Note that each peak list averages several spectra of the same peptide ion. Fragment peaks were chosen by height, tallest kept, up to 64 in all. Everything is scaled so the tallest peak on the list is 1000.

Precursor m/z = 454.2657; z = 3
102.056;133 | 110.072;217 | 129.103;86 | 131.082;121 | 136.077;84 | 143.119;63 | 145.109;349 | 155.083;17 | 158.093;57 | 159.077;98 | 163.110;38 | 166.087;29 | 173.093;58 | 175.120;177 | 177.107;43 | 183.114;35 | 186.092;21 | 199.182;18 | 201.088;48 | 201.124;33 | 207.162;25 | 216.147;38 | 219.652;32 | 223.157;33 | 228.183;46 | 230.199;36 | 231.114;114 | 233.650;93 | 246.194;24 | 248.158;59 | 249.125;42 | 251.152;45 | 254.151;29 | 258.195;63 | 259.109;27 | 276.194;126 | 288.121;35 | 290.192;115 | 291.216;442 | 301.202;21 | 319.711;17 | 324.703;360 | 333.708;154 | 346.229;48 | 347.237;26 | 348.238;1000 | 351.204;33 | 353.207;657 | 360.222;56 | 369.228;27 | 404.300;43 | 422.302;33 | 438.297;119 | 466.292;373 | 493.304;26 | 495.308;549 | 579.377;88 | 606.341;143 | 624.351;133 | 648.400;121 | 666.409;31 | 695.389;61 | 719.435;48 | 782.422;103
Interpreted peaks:
  291.216 y1
  348.238 y2
  495.308 y3
  248.158 y3++
  624.351 y4
  695.389 y5
  782.422 y6
  216.147 b1
  353.207 b2
  177.107 b2++
  466.292 b3
  233.650 b3++
  579.377 b4
  290.192 b4++
  666.409 b5
  333.708 b5++
  369.228 b6++
  606.341 y4-H2O
  648.400 b5-H2O
  324.703 b5-H2O++
  719.435 b6-H2O
  360.222 b6-H2O++
  438.297 a3
  131.082 int(SA-CO)
  159.077 int(SA)
  173.093 int(AE-CO)
  183.114 int(LS-H2O)
  201.088 int(AE)
  201.124 int(LS)
  223.157 int(HL-CO)
  251.152 int(HL)
  288.121 int(SAE)
  102.056 immonium E
  110.072 immonium H
  145.109 whole tag
Best candidate: (+144.10)-AHLLSAEFGK(+144.10) (confident)
Explained intensity: 81%
Backbone bonds with an ion: 9 of 9

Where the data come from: Sample: Plasmodium falciparum. Ion dissociation was performed by HCD.